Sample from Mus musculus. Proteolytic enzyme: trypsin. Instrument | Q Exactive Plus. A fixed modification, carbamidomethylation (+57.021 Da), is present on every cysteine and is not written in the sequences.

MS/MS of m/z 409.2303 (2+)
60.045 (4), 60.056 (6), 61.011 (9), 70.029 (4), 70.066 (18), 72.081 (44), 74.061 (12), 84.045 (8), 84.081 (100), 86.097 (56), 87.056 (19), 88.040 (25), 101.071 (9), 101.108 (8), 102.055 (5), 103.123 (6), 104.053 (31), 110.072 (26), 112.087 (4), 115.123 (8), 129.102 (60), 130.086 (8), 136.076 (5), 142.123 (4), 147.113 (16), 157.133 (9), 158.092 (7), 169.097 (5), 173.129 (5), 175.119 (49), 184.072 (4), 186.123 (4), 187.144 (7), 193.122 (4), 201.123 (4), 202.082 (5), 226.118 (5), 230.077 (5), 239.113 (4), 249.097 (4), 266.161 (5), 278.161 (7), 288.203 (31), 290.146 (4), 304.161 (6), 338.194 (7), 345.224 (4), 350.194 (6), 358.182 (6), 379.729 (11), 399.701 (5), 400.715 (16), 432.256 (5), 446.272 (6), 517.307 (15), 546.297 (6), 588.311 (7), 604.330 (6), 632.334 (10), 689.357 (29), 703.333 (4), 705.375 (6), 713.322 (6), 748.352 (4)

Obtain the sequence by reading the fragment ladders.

The precursor at m/z 409.2303, charge 2+, has a neutral mass of 816.446 Da.

y series, C-terminal residue first, counted from water plus a proton (19.018):
y1 175.119: +156.101 = R
y2 288.203: +113.084 = L/I
y4 446.272: +158.069 = a gap that could be A + S, or G + T
y5 517.307: +71.035 = A
y6 632.334: +115.027 = D
y7 689.357: +57.023 = G
Beyond the last y ion, up to the whole peptide (MH+): 128.10 = K

Reading, N- to C-terminus: KGDA<gap 158.069>LR (unresolved stretches are given as masses). Mass does not tell L from I, so L stands for either.

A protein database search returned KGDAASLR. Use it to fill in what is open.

158.069 = AS (calculated 158.069)
Calculated mass 816.445 Da; observed 816.446 Da.

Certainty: 0.99
Labelled peaks: 84.081: imm(K-NH3), 86.097: imm(L/I), 175.119: y1, 288.203: y2, 689.357: y7, 88.040: imm(D), 400.715: prec-NH3^2, 517.307: y5, 632.334: y6, 101.108: a1, 158.092: y1-NH3, 446.272: y4, 169.097: b2-NH3, 112.087: imm(R-NH3), 60.045: imm(S), 186.123: b2